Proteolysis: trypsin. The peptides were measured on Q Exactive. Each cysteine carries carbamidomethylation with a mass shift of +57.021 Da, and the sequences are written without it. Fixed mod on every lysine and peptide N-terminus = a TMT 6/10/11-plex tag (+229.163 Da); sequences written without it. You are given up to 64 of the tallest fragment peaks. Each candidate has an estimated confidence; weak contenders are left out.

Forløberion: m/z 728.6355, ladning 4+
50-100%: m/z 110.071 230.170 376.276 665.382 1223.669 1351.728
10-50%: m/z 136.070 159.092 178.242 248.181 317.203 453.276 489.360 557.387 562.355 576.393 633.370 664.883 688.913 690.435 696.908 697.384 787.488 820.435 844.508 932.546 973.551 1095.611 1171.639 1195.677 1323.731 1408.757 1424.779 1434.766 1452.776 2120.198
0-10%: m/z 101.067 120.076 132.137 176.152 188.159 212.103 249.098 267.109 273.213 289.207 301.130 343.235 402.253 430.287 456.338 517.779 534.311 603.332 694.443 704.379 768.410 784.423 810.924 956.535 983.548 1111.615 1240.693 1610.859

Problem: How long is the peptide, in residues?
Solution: 18 amino acid residues.

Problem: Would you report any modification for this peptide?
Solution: No, nothing to report.

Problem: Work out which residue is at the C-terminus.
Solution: The residue is lysine (K).

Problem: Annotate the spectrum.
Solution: 376.276 is y1 | 489.360 is y2 | 576.393 is y3 | 690.435 is y4 | 787.488 is y5 | 844.508 is y6 | 973.551 is y7 | 317.203 is b1 | 402.253 is b3(2+) | 932.546 is b4 | 1095.611 is b5 | 1223.669 is b6 | 1351.728 is b7 | 1452.776 is b8 | 956.535 is y7-NH3 | 603.332 is b6-H2O(2+) | 1434.766 is b8-H2O | 810.924 is b9-H2O(2+) | 289.207 is a1 | 1195.677 is a6 | 1323.731 is a7 | 1424.779 is a8 | 212.103 is int(PN) | 249.098 is int(HE-H2O) | 267.109 is int(HE) | 301.130 is int(YH) | 110.071 is imm(H) | 159.092 is imm(W) | 230.170 is tag ion

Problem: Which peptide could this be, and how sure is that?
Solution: SKEEYQQTWYHEGPNSLK
How sure: confident
Next best: nothing close

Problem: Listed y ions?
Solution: y1, y2, y3, y4, y5, y6 and y7.

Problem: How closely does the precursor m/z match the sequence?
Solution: Calculation gives m/z 728.6353, hence an error of +0.3 ppm.